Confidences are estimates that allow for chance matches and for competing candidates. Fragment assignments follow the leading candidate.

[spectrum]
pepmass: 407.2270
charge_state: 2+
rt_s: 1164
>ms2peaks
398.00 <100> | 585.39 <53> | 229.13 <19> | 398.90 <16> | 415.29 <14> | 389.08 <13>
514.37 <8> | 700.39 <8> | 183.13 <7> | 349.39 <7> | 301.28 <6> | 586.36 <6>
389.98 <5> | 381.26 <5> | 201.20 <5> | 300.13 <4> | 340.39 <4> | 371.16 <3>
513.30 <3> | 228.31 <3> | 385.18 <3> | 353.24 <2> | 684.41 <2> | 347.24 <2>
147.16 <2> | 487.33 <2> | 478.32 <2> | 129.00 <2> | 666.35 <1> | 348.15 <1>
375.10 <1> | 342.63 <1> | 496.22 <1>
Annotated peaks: {"y1 +K": 147.16, "y3 +PG": 301.28, "y4 +N": 415.29, "y5 +V": 514.37, "y6 +A": 585.39, "y7 +D": 700.39, "b2 +LD": 229.13, "b3 +A": 300.13, "b5 +VN": 513.30, "b4-H2O": 381.26, "a2": 201.20, "parent-H2O++": 398.00, "y6 M+1": 586.36}
Shortlist: {"LDAVNPGK": "almost certain"}
PTMs: none
Monoisotopic mass: 812.4392 Da
Precursor error: +0.3 ppm
Measured neutral mass: 812.439 Da
Residues the ladder does not order: P6-G7

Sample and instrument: Experimental condition: organism: Lentimonas sp; material: cells; extract: soluble proteins, in-gel tryptic digest. Protease for the digest: trypsin. Instrument: LTQ Orbitrap, CID. Expect fragment mass errors of up to 0.5 m/z.